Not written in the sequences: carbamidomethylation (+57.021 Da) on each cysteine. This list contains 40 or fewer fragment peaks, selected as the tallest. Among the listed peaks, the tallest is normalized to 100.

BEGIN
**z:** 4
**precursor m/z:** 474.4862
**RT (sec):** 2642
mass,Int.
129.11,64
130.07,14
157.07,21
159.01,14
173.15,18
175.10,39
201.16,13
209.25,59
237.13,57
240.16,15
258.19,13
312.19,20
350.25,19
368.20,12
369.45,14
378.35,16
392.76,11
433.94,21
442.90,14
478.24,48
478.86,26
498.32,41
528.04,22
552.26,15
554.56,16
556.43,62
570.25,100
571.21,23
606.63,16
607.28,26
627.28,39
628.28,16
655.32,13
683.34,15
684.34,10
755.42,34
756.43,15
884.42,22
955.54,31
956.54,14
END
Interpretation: HVMSDITGVAEKEWHR - 0.99
PTMs: none | Molecular formula: C82H127N25O25S | Bond coverage: 13 of 15 | Residues the ladder does not order: H1-V2, S4-D5
Peak identities: 157.07 = y1-H2O or y2++; 159.01 = immonium W; 175.10 = y1; 209.25 = a2; 237.13 = b2; 312.19 = y2; 350.25 = b3-H2O; 368.20 = b3; 378.35 = y5++; 392.76 = b7++; 442.90 = y6++ or y11+++; 478.24 = y7++; 498.32 = y3; 528.04 = y8++; 552.26 = b5-H2O; 556.43 = y9++; 570.25 = b5; 571.21 = b5 M+1; 607.28 = y10++; 627.28 = y4; 628.28 = y4 M+1; 655.32 = a6; 683.34 = b6; 755.42 = y5; 756.43 = y5 M+1; 884.42 = y6; 955.54 = y7; 956.54 = y7 M+1

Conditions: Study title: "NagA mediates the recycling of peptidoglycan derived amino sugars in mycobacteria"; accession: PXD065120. Taxonomy: Mycolicibacterium smegmatis. Sample details: material: whole cells; medium: Middlebrook 7H9; time: mid-exponential phase (OD600 0.8); genotype: wild type. Proteolysis: trypsin. The data come from Orbitrap Fusion. The fragment scans are low resolution (about ±0.5 m/z).